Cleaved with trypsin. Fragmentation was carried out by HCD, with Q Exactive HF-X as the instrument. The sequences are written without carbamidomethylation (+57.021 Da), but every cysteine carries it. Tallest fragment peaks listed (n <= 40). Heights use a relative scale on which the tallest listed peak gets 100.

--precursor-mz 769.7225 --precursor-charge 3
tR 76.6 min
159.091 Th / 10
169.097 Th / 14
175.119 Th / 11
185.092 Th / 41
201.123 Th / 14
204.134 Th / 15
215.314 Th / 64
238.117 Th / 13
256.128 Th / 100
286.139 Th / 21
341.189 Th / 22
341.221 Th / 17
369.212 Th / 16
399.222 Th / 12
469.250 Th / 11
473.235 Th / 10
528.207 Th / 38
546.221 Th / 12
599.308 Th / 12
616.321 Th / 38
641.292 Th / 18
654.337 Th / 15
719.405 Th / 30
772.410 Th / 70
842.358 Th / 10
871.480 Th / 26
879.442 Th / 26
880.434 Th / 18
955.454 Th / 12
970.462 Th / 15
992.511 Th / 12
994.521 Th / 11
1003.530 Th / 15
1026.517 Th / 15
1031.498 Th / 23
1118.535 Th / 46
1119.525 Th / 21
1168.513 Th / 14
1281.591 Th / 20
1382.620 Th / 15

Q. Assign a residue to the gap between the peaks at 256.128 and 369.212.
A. The gap is 113.084, which matches leucine or isoleucine (L/I), residue mass 113.084.

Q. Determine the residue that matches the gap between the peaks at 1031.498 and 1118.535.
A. The match is serine (S): gap 87.037, residue mass 87.032.

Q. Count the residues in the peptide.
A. Length: 22 residues.

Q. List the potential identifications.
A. SPAIGIDLGTTYSCVGVFQHGK
Reliability: 99%

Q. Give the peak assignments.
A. 256.13 (b3), 772.41 (y7), 1118.54 (y10), 185.09 (b2), 616.32 (y5), 871.48 (y8), 1031.50 (y9), 341.19 (y3), 286.14 (int(GID)), 1281.59 (y11), 369.21 (b4), 654.34 (b7), 204.13 (y2), 1026.52 (y19++), 169.10 (int(PA)), 238.12 (b3-H2O), 399.22 (int(IGID)), 469.25 (y4)

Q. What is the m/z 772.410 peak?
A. The peak at m/z 772.410 belongs to y7, i.e. the last 7 residues (GVFQHGK), charge 1+.

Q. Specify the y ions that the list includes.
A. y2, y3, y4, y5, y7, y8, y9, y10, y11 and y19.

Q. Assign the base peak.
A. At m/z 256.128: b3, corresponding to the first 3 residues (SPA), charge 1+.